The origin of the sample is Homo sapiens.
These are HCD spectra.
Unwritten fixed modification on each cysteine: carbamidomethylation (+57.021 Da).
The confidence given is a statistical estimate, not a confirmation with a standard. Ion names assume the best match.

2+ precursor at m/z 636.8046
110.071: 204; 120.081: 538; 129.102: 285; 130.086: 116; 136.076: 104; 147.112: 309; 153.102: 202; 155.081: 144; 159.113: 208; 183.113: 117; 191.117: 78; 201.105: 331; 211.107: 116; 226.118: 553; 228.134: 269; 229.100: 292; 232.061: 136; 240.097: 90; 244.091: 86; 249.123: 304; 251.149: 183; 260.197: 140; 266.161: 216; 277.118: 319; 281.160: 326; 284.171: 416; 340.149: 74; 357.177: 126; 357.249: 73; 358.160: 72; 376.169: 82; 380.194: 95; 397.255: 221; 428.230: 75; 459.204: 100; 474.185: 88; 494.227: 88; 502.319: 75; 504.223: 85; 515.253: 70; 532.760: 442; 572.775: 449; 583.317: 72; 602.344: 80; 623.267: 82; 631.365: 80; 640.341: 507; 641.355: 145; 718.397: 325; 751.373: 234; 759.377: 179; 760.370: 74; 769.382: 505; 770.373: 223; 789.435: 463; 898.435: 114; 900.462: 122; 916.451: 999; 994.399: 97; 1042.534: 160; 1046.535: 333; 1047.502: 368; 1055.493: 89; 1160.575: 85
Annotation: 147.112 -> y1 +K | 284.171 -> y2 +H | 397.255 -> y3 +I | 583.317 -> y5 +AD | 640.341 -> y6 +G | 769.382 -> y7 +E | 916.451 -> y8 +F | 572.775 -> y10^2+ +PM | 226.118 -> b3 +AGP | 504.223 -> b5 +MF | 129.102 -> y1-H2O | 130.086 -> y1-NH3 | 266.161 -> y2-H2O | 751.373 -> y7-H2O | 898.435 -> y8-H2O | 155.081 -> int GP | 201.105 -> int PM-CO | 229.100 -> int PM | 244.091 -> int GAD | 249.123 -> int FE-CO | 251.149 -> int IH | 277.118 -> int FE | 357.177 -> int GADI | 376.169 -> int PMF | 110.071 -> immonium H | 120.081 -> immonium F
Best candidate: AGPMFEGADIHK
Posterior probability: 99%
Modifications: none | Formula: C56H85N15O17S | Monoisotopic mass: 1271.5969 Da | Matched intensity: 56% | Species: Homo sapiens | Residues whose order the peaks leave open: A1-G2, A8-D9